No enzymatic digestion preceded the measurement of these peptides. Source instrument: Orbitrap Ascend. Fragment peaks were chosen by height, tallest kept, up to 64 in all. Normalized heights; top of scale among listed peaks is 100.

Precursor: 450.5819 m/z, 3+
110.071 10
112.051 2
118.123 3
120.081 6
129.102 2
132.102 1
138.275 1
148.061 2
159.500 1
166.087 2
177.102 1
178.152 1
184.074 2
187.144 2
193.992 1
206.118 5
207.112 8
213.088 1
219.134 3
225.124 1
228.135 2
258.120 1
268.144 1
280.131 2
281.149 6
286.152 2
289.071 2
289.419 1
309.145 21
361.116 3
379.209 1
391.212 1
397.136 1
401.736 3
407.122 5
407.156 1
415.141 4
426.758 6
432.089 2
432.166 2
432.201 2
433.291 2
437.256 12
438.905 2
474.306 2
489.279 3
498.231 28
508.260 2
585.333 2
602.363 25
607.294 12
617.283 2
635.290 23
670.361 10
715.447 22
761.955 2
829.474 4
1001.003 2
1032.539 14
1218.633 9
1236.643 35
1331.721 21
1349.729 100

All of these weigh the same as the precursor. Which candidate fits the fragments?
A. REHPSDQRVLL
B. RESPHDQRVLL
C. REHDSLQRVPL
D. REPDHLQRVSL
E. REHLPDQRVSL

Best fit: D

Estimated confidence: 99%
Peak assignments: immonium H = 110.07 | y1 = 132.10 | y2 = 219.13 | b2-H2O = 268.14 | b2 = 286.15 | b5-H2O++ = 309.15 | internal-HLQ = 379.21 | y7++ = 426.76 | y4 = 474.31 | b4 = 498.23 | b8-NH3++ = 508.26 | y5-NH3 = 585.33 | y5 = 602.36 | a5 = 607.29 | b5-H2O = 617.28 | b5 = 635.29 | y6 = 715.45 | b8 = 1032.54 | b10 = 1218.63 | parent = 1349.73